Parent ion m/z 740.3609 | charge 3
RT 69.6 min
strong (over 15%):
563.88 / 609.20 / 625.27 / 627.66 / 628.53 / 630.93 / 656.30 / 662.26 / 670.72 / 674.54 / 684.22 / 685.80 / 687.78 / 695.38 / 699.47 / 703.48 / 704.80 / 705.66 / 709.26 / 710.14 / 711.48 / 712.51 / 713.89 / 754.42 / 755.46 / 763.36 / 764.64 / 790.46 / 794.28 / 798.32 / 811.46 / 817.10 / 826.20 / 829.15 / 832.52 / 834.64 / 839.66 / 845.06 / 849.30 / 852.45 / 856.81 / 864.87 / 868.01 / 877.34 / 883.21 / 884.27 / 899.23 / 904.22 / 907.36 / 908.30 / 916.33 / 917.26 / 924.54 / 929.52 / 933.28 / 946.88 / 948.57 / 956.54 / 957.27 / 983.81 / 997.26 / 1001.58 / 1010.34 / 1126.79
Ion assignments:
625.27 y5
704.80 b14++
811.46 y6
834.64 y15++
852.45 b9
899.23 b17++
924.54 y7
1010.34 y18++
Peptide: SLSTYSAAALQSDLE(+57.02)DSLYK
Match confidence: 65%
Not ruled out: SLSTYSAAALQSDLED(+57.02)SLYK, 5%
The peaks do not settle the modification site.
Neutral mass: 2218.061 Da

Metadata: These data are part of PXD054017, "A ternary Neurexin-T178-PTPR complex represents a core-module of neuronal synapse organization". Organisms in this study: Mus musculus and Rattus norvegicus. Conditions of this sample: material: brain membrane fraction; treatment: affinity purification with anti-RTN4R; method: Orbitrap Elite, CID top10. Enzyme: trypsin. Expect fragment mass errors of up to 0.5 m/z.